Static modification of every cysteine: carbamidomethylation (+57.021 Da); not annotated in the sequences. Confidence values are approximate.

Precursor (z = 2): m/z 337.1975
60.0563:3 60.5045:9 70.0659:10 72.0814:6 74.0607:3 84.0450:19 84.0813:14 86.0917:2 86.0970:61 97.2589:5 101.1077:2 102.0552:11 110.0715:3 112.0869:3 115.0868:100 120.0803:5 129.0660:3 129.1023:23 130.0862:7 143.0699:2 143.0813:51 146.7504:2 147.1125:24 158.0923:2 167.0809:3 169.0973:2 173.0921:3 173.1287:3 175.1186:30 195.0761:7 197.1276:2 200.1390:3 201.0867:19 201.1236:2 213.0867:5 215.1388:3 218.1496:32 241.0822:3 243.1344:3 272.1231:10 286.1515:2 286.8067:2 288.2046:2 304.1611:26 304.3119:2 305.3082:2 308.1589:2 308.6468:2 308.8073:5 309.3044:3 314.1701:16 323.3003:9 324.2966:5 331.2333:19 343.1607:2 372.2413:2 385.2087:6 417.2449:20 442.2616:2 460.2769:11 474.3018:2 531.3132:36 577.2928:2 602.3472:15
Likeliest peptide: AAAEIAK (99%)
PTMs: none
Elemental formula: C29H52N8O10
Monoisotopic mass: 672.3806 Da
Error: -0.3 ppm
Bond coverage: 6 of 6
Precursor neutral mass: 672.380 Da
Marked peaks: 84.05 is Imm-E-H2O, 84.08 is Imm-K-NH3, 86.10 is Imm-L/I, 101.11 is Imm-K, 102.06 is Imm-E, 115.09 is a_2+, 129.10 is y_1-H2O+, 130.09 is y_1-NH3+, 143.08 is b_2+, 147.11 is y_1+, 173.09 is internal AE-CO, 200.14 is y_2-H2O+, 201.09 is internal AE, 201.12 is y_2-NH3+, 215.14 is internal EI-CO, 218.15 is y_2+, 243.13 is internal EI, 272.12 is internal AAE, 314.17 is internal AEI, 331.23 is y_3+, 343.16 is b_4+, 385.21 is internal AAEI, 442.26 is y_4-H2O+, 460.28 is y_4+, 531.31 is y_5+, 602.35 is y_6+

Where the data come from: Proteolysis was carried out with trypsin. Acquired with HCD fragmentation.